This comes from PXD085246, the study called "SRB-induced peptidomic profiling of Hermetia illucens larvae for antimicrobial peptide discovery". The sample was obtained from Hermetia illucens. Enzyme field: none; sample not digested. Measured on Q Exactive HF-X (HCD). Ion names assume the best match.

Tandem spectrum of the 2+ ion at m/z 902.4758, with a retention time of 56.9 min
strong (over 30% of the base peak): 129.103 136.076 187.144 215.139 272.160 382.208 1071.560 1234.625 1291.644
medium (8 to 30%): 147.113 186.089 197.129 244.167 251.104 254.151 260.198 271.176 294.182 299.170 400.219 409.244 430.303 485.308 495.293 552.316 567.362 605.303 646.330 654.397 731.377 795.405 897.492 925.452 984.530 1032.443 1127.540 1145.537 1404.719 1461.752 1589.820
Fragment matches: 129.103 [y1-H2O+] | 136.076 [Y immonium] | 147.113 [y1+] | 186.089 [int GAG] | 187.144 [a2+] | 197.129 [b2-H2O+] | 215.139 [b2+] | 244.167 [a3+] | 251.104 [int YS] | 254.151 [b3-H2O+] | 260.198 [y2+] | 272.160 [b3+] | 299.170 [int LGAG] | 382.208 [b5-H2O+] | 400.219 [b5+] | 430.303 [y4+] | 495.293 [b6-H2O+] | 552.316 [b7-H2O+] | 567.362 [y5+] | 646.330 [y12++] | 654.397 [y6+] | 731.377 [y14++] | 795.405 [y16++] | 897.492 [y8+] | 984.530 [y9+] | 1071.560 [y10+] | 1234.625 [y11+] | 1291.644 [y12+] | 1404.719 [y13+] | 1461.752 [y14+] | 1589.820 [y16+]
Best candidate: TLGAGLGYSSGWSHGLIK
How sure: 99%
Modifications: none | Elemental formula: C82H126N22O24 | Precursor mass error: +3.1 ppm | Explained intensity: 86% | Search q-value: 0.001 | Protein: Uncharacterized protein (HERILL_LOCUS8684, A0A7R8URU7) | Protein positions: 558-575 | Protein's organism: Hermetia illucens | Neutral mass: 1802.937 Da | Residues the ladder does not order: T1-L2, G11-W12, G15-L16